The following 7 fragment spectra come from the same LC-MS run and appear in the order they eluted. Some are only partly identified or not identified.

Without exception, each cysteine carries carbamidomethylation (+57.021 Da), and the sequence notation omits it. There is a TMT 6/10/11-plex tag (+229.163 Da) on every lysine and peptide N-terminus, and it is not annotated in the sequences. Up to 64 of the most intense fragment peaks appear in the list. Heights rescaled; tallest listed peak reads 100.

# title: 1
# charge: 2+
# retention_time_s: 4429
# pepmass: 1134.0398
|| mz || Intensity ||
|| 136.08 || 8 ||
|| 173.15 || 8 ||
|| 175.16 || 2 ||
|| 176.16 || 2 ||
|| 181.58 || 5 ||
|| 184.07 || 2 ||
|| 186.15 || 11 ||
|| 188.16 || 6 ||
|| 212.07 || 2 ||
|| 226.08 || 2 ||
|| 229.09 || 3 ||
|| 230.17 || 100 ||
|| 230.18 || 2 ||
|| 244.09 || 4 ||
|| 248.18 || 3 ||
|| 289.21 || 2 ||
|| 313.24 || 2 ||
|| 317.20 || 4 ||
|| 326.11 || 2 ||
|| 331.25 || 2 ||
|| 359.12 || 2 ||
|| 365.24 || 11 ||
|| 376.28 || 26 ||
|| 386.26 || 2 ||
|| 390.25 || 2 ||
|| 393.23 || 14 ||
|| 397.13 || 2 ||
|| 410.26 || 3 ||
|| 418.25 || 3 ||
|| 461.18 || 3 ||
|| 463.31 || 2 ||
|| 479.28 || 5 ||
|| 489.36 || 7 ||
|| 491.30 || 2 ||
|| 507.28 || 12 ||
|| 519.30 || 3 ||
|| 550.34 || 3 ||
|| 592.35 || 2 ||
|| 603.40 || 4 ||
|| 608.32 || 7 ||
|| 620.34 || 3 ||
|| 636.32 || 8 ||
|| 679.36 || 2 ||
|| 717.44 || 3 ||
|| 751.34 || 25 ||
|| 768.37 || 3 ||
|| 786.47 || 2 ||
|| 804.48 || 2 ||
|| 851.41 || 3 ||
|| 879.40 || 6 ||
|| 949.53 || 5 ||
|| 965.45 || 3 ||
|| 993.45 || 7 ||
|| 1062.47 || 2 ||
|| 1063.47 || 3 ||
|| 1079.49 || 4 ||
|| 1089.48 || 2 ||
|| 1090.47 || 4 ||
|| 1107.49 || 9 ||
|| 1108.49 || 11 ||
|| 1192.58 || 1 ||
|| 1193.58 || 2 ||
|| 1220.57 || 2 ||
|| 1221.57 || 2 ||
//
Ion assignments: 376.28 (y1+ +K); 489.36 (y2+ +I); 603.40 (y3+ +N); 717.44 (y4+ +N); 393.23 (b1+ +Y); 507.28 (b2+ +N); 636.32 (b3+ +E); 751.34 (b4+ +D); 879.40 (b5+ +Q); 993.45 (b6+ +N); 1107.49 (b7+ +N); 1220.57 (b8+ +I); 786.47 (y5-H3PO4+); 949.53 (y6-H3PO4+); 1089.48 (b7-H2O+); 1090.47 (b7-NH3+); 365.24 (a1+); 479.28 (a2+); 608.32 (a3+); 851.41 (a5+); 965.45 (a6+); 1079.49 (a7+); 1192.58 (a8+); 226.08 (int. NE-H2O); 229.09 (int. NN); 244.09 (int. NE); 359.12 (int. NED); 136.08 (imm. Y); 230.17 (intact tag); 1108.49 (b7+ isotope); 1193.58 (a8+ isotope); 1221.57 (b8+ isotope)
Candidate sequences: {"YNEDQNNIYS[Phospho]NNIK": "strong", "YNEDQNNIY[Phospho]SNNIK": "very weak"}
These differ only in where the modification sits.

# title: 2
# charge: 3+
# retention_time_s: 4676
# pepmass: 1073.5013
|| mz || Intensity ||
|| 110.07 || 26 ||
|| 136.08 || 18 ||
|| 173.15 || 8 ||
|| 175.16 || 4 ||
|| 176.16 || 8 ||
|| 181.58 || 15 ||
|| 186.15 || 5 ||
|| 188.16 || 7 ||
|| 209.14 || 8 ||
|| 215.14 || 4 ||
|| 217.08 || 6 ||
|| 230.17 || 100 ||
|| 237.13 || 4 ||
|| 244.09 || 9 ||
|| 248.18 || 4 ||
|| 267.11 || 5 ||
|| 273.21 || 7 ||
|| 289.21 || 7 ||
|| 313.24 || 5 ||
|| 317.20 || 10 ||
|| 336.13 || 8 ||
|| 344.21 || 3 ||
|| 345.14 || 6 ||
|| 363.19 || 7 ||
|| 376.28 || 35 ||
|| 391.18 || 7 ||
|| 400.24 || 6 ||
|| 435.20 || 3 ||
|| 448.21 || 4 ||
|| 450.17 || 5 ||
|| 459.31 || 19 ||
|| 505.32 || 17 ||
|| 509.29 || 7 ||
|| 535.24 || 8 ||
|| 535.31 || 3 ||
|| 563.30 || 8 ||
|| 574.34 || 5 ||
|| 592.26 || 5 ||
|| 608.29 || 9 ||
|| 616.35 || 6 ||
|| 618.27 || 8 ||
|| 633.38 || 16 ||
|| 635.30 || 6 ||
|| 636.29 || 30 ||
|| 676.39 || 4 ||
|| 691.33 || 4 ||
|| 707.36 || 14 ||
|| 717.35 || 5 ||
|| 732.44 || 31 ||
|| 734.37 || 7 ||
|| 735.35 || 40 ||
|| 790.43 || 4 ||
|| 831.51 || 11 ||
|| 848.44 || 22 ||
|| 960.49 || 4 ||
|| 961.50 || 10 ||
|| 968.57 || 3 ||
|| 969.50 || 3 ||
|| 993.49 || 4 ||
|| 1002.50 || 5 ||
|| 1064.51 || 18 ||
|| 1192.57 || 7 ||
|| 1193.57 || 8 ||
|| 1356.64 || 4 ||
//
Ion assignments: 376.28 (y1+ +K); 505.32 (y2+ +E); 633.38 (y3+ +Q); 732.44 (y4+ +V); 831.51 (y5+ +V); 968.57 (y6+ +H); 707.36 (y10++); 635.30 (b4+); 734.37 (b5+ +V); 616.35 (y3-NH3+); 110.07 (imm. H); 136.08 (imm. Y); 230.17 (intact tag)
Candidate sequences: {"CGSTVIT[Phospho]DQYVSGQDNSEHVVQEK": "moderate", "CGSTVITDQYVS[Phospho]GQDNSEHVVQEK": "very weak", "CGSTVITDQYVSGQDNS[Phospho]EHVVQEK": "very weak"}
These differ only in where the modification sits.

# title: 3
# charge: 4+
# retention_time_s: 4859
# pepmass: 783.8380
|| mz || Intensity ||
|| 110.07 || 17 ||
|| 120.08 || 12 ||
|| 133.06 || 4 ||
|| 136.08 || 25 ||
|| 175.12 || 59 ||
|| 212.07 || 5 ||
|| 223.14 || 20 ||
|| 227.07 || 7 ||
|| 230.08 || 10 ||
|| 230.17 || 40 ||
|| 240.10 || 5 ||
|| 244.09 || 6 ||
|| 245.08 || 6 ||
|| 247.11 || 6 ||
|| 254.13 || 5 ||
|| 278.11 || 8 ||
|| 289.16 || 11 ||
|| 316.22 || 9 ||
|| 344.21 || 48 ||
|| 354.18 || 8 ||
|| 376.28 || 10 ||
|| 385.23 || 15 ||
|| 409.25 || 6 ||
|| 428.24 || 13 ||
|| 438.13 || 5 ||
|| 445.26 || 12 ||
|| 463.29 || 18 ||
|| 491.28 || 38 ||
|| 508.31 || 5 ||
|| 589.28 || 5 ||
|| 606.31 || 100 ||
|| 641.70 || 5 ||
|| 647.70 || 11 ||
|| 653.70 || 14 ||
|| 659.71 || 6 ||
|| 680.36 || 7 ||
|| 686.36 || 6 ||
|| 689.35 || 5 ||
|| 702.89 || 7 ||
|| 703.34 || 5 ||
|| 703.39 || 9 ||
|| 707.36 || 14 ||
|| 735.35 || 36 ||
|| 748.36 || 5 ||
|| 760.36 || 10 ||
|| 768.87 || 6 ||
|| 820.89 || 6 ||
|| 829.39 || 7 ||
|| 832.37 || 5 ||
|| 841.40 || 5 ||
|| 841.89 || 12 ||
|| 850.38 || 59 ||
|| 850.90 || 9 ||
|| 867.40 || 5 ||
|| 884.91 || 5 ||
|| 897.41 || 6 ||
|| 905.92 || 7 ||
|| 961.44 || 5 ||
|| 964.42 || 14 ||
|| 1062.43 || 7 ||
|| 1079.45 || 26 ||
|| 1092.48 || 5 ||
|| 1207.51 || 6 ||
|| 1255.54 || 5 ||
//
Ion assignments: 175.12 (y1+ +R); 445.26 (y3+ +NR); 223.14 (y3++); 707.36 (y5+ +FD); 354.18 (y5++); 344.21 (b1+ +N); 491.28 (b2+ +F); 606.31 (b3+ +D); 735.35 (b4+ +E); 850.38 (b5+ +D); 964.42 (b6+ +N); 1079.45 (b7+ +D); 1207.51 (b8+ +Q); 428.24 (y3-NH3+); 689.35 (y5-H2O+); 768.87 (y12-H3PO4++); 589.28 (b3-NH3+); 832.37 (b5-H2O+); 1062.43 (b7-NH3+); 316.22 (a1+); 463.29 (a2+); 227.07 (int. DE-H2O); 230.08 (int. DN); 244.09 (int. DQ); 245.08 (int. DE); 278.11 (int. YN); 120.08 (imm. F); 136.08 (imm. Y); 230.17 (intact tag)
Candidate sequences: {"NFDEDNDQQYNVS[Phospho]FERDFDNRR": "strong"}

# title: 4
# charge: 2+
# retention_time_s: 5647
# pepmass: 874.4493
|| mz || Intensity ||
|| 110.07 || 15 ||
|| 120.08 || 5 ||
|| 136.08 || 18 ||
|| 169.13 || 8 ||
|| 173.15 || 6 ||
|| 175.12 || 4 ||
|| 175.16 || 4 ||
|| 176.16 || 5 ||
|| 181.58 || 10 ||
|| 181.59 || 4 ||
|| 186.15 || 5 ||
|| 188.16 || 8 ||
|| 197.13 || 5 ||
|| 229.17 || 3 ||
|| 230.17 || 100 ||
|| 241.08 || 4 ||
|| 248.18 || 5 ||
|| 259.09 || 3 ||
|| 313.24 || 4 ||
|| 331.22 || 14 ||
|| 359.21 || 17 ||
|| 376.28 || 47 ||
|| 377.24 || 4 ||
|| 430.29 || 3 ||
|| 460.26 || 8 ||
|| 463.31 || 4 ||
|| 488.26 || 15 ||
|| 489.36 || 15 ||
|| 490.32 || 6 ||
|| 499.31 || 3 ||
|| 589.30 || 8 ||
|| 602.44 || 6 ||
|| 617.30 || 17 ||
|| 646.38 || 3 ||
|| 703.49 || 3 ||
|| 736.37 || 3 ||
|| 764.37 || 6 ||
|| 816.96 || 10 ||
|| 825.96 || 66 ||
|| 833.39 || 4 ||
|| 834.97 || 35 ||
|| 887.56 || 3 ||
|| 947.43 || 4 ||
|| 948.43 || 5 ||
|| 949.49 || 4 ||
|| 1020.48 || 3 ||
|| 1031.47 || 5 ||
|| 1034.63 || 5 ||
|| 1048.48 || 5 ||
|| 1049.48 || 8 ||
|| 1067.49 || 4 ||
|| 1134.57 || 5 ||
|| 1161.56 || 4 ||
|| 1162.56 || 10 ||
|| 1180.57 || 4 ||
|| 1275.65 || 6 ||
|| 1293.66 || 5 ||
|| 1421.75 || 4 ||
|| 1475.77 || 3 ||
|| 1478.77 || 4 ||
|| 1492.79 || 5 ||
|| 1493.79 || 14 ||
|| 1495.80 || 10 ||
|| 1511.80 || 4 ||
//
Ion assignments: 376.28 (y1+ +K); 489.36 (y2+ +I); 602.44 (y3+ +L); 703.49 (y4+ +T); 359.21 (b1+ +E); 488.26 (b2+ +E); 617.30 (b3+ +E); 764.37 (b4+ +F); 833.39 (b5-H3PO4+); 947.43 (b6-H3PO4+); 1048.48 (b7-H3PO4+); 1161.56 (b8-H3PO4+); 331.22 (a1+); 460.26 (a2+); 589.30 (a3+); 736.37 (a4+); 120.08 (imm. F); 230.17 (intact tag)
Candidate sequences: {"EEEFS[Phospho]NTLIK": "very strong"}

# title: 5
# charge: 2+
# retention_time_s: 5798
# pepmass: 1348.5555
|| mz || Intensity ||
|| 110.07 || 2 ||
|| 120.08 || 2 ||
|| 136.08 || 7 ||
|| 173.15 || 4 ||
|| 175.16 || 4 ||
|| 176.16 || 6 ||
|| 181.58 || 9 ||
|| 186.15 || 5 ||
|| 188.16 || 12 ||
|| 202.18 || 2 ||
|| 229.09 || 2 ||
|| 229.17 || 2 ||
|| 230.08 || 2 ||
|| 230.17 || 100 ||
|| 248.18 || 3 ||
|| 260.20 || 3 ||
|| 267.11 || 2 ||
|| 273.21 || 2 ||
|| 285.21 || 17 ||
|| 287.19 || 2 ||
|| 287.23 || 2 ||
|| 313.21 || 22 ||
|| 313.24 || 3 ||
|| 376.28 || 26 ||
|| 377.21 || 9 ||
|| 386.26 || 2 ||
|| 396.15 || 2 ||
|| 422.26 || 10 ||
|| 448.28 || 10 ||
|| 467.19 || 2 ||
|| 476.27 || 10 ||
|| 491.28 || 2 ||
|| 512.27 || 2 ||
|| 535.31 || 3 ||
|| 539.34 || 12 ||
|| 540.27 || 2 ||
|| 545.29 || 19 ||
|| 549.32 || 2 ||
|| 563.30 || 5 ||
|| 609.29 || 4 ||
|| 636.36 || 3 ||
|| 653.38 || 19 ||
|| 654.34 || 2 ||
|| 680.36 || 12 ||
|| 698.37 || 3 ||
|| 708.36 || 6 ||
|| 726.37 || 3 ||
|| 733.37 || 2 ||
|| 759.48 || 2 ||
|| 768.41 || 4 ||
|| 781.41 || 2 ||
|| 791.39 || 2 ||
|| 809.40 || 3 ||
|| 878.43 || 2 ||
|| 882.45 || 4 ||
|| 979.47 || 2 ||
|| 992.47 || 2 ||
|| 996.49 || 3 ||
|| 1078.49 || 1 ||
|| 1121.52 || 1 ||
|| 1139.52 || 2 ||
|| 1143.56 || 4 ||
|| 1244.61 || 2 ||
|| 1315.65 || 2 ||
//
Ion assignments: 376.28 (y1+ +K); 539.34 (y2+ +Y); 653.38 (y3+ +N); 768.41 (y4+ +D); 882.45 (y5+ +N); 996.49 (y6+ +N); 1143.56 (y7+ +F); 1244.61 (y8+ +T); 1315.65 (y9+ +A); 377.21 (b1+ +M[Oxidation]); 540.27 (b2+ +Y); 636.36 (y3-NH3+); 979.47 (y6-NH3+); 476.27 (b2-CH4SO+); 609.29 (b3-H3PO4+); 512.27 (a2+); 120.08 (imm. F); 136.08 (imm. Y); 230.17 (intact tag)
Candidate sequences: {"M[Oxidation]YS[Phospho]YTS[Phospho]NEATFNNDNYK": "very weak", "M[Oxidation]YS[Phospho]Y[Phospho]TSNEATFNNDNYK": "very weak", "M[Oxidation]YS[Phospho]YT[Phospho]SNEATFNNDNYK": "very weak", "M[Oxidation]YSY[Phospho]TS[Phospho]NEATFNNDNYK": "very weak"}
These differ only in where the modification sits.

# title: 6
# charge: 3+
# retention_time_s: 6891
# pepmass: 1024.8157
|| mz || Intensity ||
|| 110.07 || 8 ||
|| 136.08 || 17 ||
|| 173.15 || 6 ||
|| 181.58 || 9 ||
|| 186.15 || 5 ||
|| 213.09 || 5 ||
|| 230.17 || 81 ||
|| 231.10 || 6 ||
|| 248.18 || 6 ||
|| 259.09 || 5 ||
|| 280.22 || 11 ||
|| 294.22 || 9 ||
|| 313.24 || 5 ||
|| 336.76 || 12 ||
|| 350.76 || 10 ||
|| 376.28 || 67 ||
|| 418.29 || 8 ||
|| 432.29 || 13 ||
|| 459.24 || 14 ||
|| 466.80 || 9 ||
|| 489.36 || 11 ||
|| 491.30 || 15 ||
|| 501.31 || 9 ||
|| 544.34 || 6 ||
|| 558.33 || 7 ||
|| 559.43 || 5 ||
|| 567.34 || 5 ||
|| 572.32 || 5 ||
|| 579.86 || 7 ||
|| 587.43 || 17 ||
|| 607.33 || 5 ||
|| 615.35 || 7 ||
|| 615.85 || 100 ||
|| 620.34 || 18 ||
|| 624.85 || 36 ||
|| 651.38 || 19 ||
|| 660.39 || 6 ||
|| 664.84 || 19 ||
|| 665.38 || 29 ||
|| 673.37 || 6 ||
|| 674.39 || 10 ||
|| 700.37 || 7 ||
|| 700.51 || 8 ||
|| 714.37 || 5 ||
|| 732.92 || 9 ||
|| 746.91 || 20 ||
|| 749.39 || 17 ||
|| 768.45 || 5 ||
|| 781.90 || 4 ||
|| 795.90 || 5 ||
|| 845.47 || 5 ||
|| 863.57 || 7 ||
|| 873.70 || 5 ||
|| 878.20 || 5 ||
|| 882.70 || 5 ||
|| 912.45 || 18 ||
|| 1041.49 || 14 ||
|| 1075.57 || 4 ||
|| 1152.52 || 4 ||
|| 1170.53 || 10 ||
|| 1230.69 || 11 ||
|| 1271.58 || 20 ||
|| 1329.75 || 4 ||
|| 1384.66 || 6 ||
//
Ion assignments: 376.28 (y1+ +K); 491.30 (y2+ +D); 620.34 (y3+ +E); 749.39 (y4+ +E); 912.45 (y5+ +Y); 1041.49 (y6+ +E); 1170.53 (y7+ +E); 1271.58 (y8+ +T); 1384.66 (y9+ +L); 587.43 (b1+ +K); 294.22 (b1++); 700.51 (b2+ +I); 350.76 (b2++); 863.57 (b3+ +Y); 432.29 (b3++); 1152.52 (y7-H2O+); 466.80 (b4-H3PO4++); 567.34 (b6-H3PO4++); 624.85 (b7-H3PO4++); 664.84 (b7-H2O++); 674.39 (b8-H3PO4++); 714.37 (b8-H2O++); 795.90 (b9-H3PO4++); 559.43 (a1+); 213.09 (int. TE-H2O); 231.10 (int. TE); 259.09 (int. EE); 136.08 (imm. Y); 230.17 (intact tag)
Candidate sequences: {"KIYS[Phospho]SNDVY[Phospho]LTEEYEEDK": "moderate", "KIYS[Phospho]S[Phospho]NDVYLTEEYEEDK": "very weak"}
These differ only in where the modification sits.

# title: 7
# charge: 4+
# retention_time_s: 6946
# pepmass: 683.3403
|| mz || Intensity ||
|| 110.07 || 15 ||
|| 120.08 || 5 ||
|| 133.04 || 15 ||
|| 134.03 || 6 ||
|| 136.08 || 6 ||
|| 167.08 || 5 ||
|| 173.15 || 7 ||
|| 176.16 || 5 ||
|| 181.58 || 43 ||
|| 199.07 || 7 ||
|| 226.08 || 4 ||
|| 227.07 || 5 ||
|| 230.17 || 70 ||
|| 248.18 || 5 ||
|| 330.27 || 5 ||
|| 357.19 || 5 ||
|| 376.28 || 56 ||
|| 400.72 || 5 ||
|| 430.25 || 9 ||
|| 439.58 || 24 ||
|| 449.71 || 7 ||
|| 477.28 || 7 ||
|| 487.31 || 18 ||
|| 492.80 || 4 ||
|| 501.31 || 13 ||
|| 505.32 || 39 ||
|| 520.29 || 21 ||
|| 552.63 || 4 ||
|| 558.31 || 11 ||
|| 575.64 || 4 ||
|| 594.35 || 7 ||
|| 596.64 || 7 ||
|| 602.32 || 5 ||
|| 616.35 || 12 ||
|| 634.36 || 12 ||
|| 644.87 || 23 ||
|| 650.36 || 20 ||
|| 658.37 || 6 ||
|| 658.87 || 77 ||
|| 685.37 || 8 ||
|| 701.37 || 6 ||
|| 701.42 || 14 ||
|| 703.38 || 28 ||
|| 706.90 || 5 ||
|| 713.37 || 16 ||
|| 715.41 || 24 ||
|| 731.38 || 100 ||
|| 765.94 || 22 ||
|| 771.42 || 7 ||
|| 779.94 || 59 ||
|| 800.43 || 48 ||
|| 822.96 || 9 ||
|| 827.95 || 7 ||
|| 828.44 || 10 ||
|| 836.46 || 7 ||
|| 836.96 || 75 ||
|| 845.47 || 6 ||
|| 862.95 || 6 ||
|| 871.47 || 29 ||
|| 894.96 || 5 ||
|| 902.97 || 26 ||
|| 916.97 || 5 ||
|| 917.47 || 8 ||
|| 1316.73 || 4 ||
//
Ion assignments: 376.28 (y1+ +K); 505.32 (y2+ +E); 634.36 (y3+ +E); 449.71 (y5++ +PS[Phospho]); 501.31 (b4++); 594.35 (b5++ +W); 1316.73 (b6+ +E); 658.87 (b6++); 439.58 (b6+++); 715.41 (b7++ +I); 477.28 (b7+++); 779.94 (b8++ +E); 520.29 (b8+++); 836.96 (b9++ +N); 558.31 (b9+++); 916.97 (b10++ +C); 487.31 (y2-H2O+); 616.35 (y3-H2O+); 703.38 (y4-H3PO4+); 800.43 (y5-H3PO4+); 400.72 (y5-H3PO4++); 492.80 (b4-NH3++); 650.36 (b6-NH3++); 706.90 (b7-NH3++); 771.42 (b8-NH3++); 827.95 (b9-H2O++); 828.44 (b9-NH3++); 133.04 (imm. C(cam)); 230.17 (intact tag); 917.47 (b10++ isotope)
Candidate sequences: {"KREEWEIENCPS[Phospho]EEK": "very strong"}

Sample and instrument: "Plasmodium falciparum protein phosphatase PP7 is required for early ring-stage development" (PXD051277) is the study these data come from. The sample was taken from Plasmodium falciparum 3D7. Sample conditions: strain: 3D7 DiCre PP7-HA:loxP; material: schizonts (saponin-lysed parasite pellet); medium: RPMI 1640 with Albumax II in human erythrocytes; extract: SMOAC phosphopeptide enrichment, basic reversed-phase fractionation; tmt channels: vehicle (DMSO) vs rapamycin-induced PP7 disruption, 5 each; fraction: fraction 4. The protease used was trypsin. Peptides were fragmented with HCD and the spectra were recorded on Orbitrap Eclipse.